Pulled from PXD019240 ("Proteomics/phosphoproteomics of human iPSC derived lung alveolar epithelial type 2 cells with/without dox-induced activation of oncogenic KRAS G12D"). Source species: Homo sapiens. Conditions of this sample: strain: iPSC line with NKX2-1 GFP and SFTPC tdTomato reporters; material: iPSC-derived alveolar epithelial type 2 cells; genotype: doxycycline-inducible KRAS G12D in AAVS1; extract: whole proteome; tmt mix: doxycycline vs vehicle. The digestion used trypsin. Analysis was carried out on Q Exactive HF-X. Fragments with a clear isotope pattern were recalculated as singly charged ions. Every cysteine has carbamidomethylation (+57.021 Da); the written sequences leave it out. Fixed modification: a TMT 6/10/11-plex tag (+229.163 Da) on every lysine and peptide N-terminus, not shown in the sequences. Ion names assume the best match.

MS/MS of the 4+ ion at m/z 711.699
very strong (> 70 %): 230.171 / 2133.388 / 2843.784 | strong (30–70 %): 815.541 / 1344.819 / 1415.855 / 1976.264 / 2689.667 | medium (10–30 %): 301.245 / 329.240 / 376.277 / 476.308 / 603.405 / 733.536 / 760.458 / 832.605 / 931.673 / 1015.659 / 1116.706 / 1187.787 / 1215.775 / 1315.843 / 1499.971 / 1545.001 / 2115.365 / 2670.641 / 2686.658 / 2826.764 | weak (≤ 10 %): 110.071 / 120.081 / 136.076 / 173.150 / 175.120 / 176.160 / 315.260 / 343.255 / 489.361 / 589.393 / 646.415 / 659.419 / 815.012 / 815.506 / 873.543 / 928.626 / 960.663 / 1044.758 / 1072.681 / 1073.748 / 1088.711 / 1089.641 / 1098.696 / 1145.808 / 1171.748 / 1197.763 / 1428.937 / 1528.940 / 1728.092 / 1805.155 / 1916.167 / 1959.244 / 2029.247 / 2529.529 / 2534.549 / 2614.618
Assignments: 376.28 = y1; 489.36 = y2; 603.41 = y3; 960.66 = y4; 1073.75 = y5; 1187.79 = y6; 1315.84 = y7; 1428.94 = y8; 1499.97 = y9; 815.01 = y10^2+; 1728.09 = y11; 1916.17 = y13; 2029.25 = y14; 343.26 = b1; 815.54 = b3; 928.63 = b4; 1015.66 = b5; 1116.71 = b6; 1215.78 = b7; 1344.82 = b8; 1415.86 = b9; 1528.94 = b10; 1098.70 = b6-H2O; 1197.76 = b7-H2O; 315.26 = a1; 1088.71 = a6; 2843.78 = prec; 230.17 = cleaved tag
Peptide: IKDLSTVEALQNLKNLK
Estimated confidence: 99%
Modifications: only the fixed ones; Molecular formula: C117[13C]16H231N27[15N]4O35; Backbone bonds with an ion: 15 of 16; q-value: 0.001; From protein: Acidic leucine-rich nuclear phosphoprotein 32 family member E (ANP32E, Q9BTT0); Protein positions: 100-116; Species: Homo sapiens; Observed mass: 2842.767 Da; Order not shown by the fragments: K2-D3